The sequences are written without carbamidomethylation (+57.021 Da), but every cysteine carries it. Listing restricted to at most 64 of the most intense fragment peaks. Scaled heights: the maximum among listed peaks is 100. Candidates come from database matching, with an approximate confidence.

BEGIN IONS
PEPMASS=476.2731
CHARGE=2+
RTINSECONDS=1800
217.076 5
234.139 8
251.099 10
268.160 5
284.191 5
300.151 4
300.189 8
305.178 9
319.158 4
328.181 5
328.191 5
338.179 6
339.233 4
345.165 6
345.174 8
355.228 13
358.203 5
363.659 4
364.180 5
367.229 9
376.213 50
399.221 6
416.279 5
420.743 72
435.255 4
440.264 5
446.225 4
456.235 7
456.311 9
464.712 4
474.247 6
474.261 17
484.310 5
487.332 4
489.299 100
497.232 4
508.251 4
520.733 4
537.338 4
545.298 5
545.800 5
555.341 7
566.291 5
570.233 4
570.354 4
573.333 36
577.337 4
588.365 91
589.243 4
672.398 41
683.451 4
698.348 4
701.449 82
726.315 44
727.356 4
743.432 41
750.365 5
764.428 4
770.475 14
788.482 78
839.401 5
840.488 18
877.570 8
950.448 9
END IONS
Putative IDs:
  YSLVLAASK - very high, 99%
Chemical formula: C44H74N10O13
Calculated monoisotopic mass: 950.5437 Da
Precursor mass error: -12.6 ppm
Intensity explained: 50%
Bond coverage: 7 of 8
Measured neutral mass: 950.532 Da
Order taken from the database: S8-K9
Annotated peaks: 234.139 y2; 251.099 b2; 284.191 int VLA; 300.189 int SLV; 305.178 y3; 355.228 int VLAA; 358.203 y4-18; 364.180 b3; 376.213 y4; 489.299 y5; 570.354 y6-18; 588.365 y6; 683.451 y7-18; 701.449 y7; 770.475 y8-18; 788.482 y8

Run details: Digested with trypsin.